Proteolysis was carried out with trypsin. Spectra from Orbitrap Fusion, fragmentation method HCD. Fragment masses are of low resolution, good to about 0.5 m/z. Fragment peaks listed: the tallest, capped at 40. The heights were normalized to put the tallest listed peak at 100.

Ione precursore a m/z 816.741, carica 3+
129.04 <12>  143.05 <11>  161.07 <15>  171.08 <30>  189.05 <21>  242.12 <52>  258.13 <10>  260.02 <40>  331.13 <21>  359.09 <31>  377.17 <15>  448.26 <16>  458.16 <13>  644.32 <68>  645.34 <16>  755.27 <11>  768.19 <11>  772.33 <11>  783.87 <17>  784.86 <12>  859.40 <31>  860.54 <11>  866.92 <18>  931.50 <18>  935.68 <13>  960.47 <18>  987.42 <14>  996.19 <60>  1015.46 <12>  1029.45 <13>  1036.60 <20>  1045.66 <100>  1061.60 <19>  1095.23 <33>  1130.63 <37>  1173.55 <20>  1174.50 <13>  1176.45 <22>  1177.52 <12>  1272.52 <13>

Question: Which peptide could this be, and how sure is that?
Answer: TSAVVEETREAVDTTSQPVATEK [0.99]

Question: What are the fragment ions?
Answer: 377.17 = y3 | 448.26 = y4 | 644.32 = y6 | 772.33 = y7 | 859.40 = y8 | 960.47 = y9 | 1061.60 = y10 | 1176.45 = y11 | 866.92 = y16^2 | 931.50 = y17^2 | 996.19 = y18^2 | 1045.66 = y19^2 | 1095.23 = y20^2 | 1130.63 = y21^2 | 189.05 = b2 | 260.02 = b3 | 359.09 = b4 | 458.16 = b5 | 1173.55 = b11 | 1272.52 = b12 | 129.04 = y1-H2O | 258.13 = y2-H2O | 755.27 = y7-NH3 | 171.08 = b2-H2O | 242.12 = b3-H2O | 161.07 = a2 | 331.13 = a4 | 987.42 = y18-NH3^2 or y18-H2O^2 | 1036.60 = b20^2 or y19-H2O^2 | 645.34 = y6 M+1 | 860.54 = y8 M+1 | 1174.50 = b11 M+1 | 1177.52 = y11 M+1

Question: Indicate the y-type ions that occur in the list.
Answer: y3, y4, y6, y7, y8, y9, y10, y11, y16, y17, y18, y19, y20 and y21.

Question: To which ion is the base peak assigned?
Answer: At m/z 1045.66 the ion is y19^2, which denotes the last 19 residues (VEETREAVDTTSQPVATEK), charge 2+.

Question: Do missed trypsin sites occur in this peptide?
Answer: n = 1; after R9.